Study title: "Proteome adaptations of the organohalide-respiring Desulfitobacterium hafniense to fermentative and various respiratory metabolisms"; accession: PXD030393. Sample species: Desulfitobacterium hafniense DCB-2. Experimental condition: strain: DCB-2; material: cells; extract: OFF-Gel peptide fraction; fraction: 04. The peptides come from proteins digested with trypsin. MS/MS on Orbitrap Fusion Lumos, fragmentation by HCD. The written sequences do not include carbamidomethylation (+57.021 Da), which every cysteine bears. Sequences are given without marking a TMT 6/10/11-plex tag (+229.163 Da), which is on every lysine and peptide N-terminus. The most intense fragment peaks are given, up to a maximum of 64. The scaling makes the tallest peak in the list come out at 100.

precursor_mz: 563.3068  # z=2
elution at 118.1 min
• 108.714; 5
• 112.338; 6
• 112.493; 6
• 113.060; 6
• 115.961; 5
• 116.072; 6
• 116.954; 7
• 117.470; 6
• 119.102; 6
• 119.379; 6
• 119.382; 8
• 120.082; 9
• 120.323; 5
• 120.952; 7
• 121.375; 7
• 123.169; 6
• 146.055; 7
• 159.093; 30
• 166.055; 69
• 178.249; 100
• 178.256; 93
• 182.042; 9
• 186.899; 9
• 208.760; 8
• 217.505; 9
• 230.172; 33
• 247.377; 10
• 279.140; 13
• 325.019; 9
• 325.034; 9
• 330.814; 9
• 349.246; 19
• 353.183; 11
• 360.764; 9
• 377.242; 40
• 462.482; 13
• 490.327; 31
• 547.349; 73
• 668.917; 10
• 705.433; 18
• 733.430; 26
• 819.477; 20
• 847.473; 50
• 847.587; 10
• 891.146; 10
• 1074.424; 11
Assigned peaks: 166.06 is y1+, 279.14 is y2+, 377.24 is b1+, 490.33 is b2+, 547.35 is b3+, 733.43 is b4+, 847.47 is b5+, 349.25 is a1+, 705.43 is a4+, 819.48 is a5+, 120.08 is Imm-F, 159.09 is Imm-W, 230.17 is whole tag
Interpretation: FIGWNLM[Oxidation] (confident)
Molecular formula: C51[13C]4H81N10[15N]O12S; Monoisotopic mass: 1124.5891 Da; Precursor error: +8.8 ppm; Backbone bonds with an ion: 6 of 6; Neutral mass: 1124.599 Da; Cleavage: one end was not made by the enzyme